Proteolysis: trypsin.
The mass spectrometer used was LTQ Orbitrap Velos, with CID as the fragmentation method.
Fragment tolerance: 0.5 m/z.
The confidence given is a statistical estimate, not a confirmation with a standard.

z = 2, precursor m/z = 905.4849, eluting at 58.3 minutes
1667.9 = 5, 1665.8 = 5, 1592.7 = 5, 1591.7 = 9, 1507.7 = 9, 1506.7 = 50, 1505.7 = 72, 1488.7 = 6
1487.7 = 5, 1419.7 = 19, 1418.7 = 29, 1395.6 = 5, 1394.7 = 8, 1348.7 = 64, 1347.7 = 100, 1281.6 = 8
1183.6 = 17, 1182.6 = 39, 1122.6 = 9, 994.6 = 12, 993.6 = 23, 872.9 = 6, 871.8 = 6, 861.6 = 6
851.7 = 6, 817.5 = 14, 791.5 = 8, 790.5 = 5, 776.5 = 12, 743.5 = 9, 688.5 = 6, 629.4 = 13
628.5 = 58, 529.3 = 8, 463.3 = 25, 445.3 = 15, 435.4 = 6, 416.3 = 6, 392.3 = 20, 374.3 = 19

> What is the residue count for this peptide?
Length: 13 residues.

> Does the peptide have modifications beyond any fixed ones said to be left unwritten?
Yes. What should be reported: an iTRAQ 8-plex tag on the N-terminus.

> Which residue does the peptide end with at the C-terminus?
Arginine, i.e. R.

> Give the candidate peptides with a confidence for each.
(itraq8)-SAPQESYDVILQR
ID confidence: 0.99

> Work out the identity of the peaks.
1347.7 y11, 1348.7 y11 M+1, 628.5 y5, 1182.6 b8, 1418.7 y12, 463.3 b2, 993.6 y8, 392.3 b1, 1419.7 y12 M+1, 1183.6 b8 M+1, 445.3 b2-H2O, 817.5 b5, 629.4 y5 M+1, 994.6 y8 M+1, 1122.6 y9, 743.5 y6, 1281.6 b9, 1394.7 b10, 529.3 y4, 435.4 a2, 416.3 y3, 688.5 b4, 1395.6 b10 M+1

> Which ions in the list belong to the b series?
b1, b2, b4, b5, b8, b9 and b10.